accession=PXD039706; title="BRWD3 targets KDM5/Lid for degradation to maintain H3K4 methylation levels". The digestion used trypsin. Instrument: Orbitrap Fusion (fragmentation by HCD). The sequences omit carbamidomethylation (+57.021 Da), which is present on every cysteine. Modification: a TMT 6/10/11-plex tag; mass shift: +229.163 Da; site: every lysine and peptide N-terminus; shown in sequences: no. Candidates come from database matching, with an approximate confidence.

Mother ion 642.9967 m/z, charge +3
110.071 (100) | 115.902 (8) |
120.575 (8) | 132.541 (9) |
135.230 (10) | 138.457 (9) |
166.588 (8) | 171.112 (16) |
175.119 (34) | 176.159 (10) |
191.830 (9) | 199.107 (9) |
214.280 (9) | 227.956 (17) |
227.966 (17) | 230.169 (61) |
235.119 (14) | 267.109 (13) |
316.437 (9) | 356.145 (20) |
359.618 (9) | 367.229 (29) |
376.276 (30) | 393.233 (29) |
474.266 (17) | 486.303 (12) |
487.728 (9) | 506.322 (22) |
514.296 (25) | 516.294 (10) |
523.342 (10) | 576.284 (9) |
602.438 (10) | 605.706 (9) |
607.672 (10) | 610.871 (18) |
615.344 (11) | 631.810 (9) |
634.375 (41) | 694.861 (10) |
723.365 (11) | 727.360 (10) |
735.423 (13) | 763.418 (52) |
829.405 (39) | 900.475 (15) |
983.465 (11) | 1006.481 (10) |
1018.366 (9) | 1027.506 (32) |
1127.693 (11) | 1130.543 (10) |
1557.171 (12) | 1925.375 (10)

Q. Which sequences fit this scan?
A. YIQEHPTPEELADR
Probability correct: 0.99
Alternative assignments: none in contention

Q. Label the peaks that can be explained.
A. y1 +R at 175.119, y4 +LAD at 474.266, y7 +PEE at 829.405, y9 +PT at 1027.506, b1 +Y at 393.233, b2 +I at 506.322, b3 +Q at 634.375, b4 +E at 763.418, b5 +H at 900.475, b10++ at 727.360, a4 at 735.423, internal PT-CO at 171.112, internal PT at 199.107, internal HP at 235.119, internal EH at 267.109, internal PEE at 356.145, imm(H) at 110.071, whole tag at 230.169

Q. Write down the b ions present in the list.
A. b1, b2, b3, b4, b5 and b10.

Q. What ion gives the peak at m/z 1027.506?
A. m/z 1027.506 is identified as y9, representing the last 9 residues (PTPEELADR), charge 1+.